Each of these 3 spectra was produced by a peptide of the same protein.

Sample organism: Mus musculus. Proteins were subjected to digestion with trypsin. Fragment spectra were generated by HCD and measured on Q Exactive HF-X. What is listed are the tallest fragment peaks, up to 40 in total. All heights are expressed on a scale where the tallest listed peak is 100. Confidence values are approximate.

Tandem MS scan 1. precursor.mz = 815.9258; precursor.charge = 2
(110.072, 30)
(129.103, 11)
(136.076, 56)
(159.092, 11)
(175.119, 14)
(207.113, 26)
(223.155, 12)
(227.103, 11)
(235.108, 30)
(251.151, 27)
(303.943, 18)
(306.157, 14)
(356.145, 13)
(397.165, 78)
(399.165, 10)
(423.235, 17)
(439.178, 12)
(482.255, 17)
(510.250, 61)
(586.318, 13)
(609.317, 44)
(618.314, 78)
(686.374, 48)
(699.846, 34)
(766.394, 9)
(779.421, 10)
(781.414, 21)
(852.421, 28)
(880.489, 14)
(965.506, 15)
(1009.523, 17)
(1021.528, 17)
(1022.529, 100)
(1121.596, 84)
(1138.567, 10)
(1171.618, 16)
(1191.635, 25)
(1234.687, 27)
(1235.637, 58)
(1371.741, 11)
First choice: VC[+57.0215]HLVGINVTDFTR
Estimated probability: 0.99
Peak labels:
(110.072, 30) "immonium H"
(129.103, 11) "unknown"
(136.076, 56) "unknown"
(159.092, 11) "unknown"
(175.119, 14) "y1"
(207.113, 26) "unknown"
(223.155, 12) "internal-HL-CO"
(227.103, 11) "unknown"
(235.108, 30) "unknown"
(251.151, 27) "internal-HL"
(303.943, 18) "unknown"
(306.157, 14) "unknown"
(356.145, 13) "unknown"
(397.165, 78) "b3"
(399.165, 10) "unknown"
(423.235, 17) "y3"
(439.178, 12) "unknown"
(482.255, 17) "a4"
(510.250, 61) "b4"
(586.318, 13) "unknown"
(609.317, 44) "b5"
(618.314, 78) "unknown"
(686.374, 48) "y12 2+"
(699.846, 34) "unknown"
(766.394, 9) "y13 2+"
(779.421, 10) "b7"
(781.414, 21) "unknown"
(852.421, 28) "y7"
(880.489, 14) "unknown"
(965.506, 15) "y8"
(1009.523, 17) "unknown"
(1021.528, 17) "unknown"
(1022.529, 100) "y9"
(1121.596, 84) "y10"
(1138.567, 10) "unknown"
(1171.618, 16) "unknown"
(1191.635, 25) "unknown"
(1234.687, 27) "y11"
(1235.637, 58) "unknown"
(1371.741, 11) "y12"

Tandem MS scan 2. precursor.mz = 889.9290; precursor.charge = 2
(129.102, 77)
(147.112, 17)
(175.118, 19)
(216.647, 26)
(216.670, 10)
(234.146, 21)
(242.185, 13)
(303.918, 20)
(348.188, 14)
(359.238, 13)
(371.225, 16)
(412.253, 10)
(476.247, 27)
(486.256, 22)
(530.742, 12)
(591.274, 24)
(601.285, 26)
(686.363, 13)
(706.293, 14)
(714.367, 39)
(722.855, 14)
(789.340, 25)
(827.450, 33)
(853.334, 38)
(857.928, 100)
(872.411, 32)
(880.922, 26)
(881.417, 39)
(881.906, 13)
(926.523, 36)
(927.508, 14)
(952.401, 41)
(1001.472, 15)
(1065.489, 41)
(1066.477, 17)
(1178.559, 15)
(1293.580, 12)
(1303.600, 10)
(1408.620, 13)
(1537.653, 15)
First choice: KLEDDILVM[+15.9949]DDQNSK
Estimated probability: 0.99
Peak labels:
(129.102, 77) "y1-H2O"
(147.112, 17) "y1"
(175.118, 19) "unknown"
(216.647, 26) "unknown"
(216.670, 10) "unknown"
(234.146, 21) "y2"
(242.185, 13) "b2"
(303.918, 20) "unknown"
(348.188, 14) "y3"
(359.238, 13) "unknown"
(371.225, 16) "b3"
(412.253, 10) "unknown"
(476.247, 27) "y4"
(486.256, 22) "b4"
(530.742, 12) "unknown"
(591.274, 24) "y5"
(601.285, 26) "b5"
(686.363, 13) "unknown"
(706.293, 14) "y6"
(714.367, 39) "b6"
(722.855, 14) "unknown"
(789.340, 25) "y7-CH4SO"
(827.450, 33) "b7"
(853.334, 38) "y7"
(857.928, 100) "precursor-CH4SO 2+"
(872.411, 32) "unknown"
(880.922, 26) "precursor-H2O 2+"
(881.417, 39) "precursor-NH3 2+"
(881.906, 13) "unknown"
(926.523, 36) "b8"
(927.508, 14) "unknown"
(952.401, 41) "y8"
(1001.472, 15) "unknown"
(1065.489, 41) "y9"
(1066.477, 17) "unknown"
(1178.559, 15) "y10"
(1293.580, 12) "y11"
(1303.600, 10) "b11"
(1408.620, 13) "y12"
(1537.653, 15) "y13"

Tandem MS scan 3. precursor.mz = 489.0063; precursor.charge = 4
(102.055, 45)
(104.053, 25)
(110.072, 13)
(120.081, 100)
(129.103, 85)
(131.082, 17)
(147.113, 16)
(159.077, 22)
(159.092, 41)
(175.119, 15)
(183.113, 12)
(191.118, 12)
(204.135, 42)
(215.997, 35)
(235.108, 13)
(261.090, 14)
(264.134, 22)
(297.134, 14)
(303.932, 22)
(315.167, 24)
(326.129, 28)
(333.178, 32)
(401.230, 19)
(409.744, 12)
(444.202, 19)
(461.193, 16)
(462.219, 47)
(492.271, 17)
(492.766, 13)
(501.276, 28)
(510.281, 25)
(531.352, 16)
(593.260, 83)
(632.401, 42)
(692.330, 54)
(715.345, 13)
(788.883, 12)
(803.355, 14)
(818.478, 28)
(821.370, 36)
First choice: KKLQDFASTIEVMEEGK
Estimated probability: 0.99
Peak labels:
(102.055, 45) "immonium E"
(104.053, 25) "immonium M"
(110.072, 13) "unknown"
(120.081, 100) "immonium F"
(129.103, 85) "b2 2+"
(131.082, 17) "internal-AS-CO"
(147.113, 16) "y1"
(159.077, 22) "internal-AS"
(159.092, 41) "unknown"
(175.119, 15) "unknown"
(183.113, 12) "unknown"
(191.118, 12) "unknown"
(204.135, 42) "y2"
(215.997, 35) "unknown"
(235.108, 13) "unknown"
(261.090, 14) "internal-ME"
(264.134, 22) "unknown"
(297.134, 14) "y5 2+"
(303.932, 22) "unknown"
(315.167, 24) "y3-H2O"
(326.129, 28) "unknown"
(333.178, 32) "y3"
(401.230, 19) "unknown"
(409.744, 12) "unknown"
(444.202, 19) "unknown"
(461.193, 16) "unknown"
(462.219, 47) "y4"
(492.271, 17) "unknown"
(492.766, 13) "unknown"
(501.276, 28) "b9-H2O 2+"
(510.281, 25) "b9 2+"
(531.352, 16) "unknown"
(593.260, 83) "y5"
(632.401, 42) "unknown"
(692.330, 54) "y6"
(715.345, 13) "unknown"
(788.883, 12) "unknown"
(803.355, 14) "y7-H2O"
(818.478, 28) "unknown"
(821.370, 36) "y7"

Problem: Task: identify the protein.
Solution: Myosin-11 (Myh11, O08638).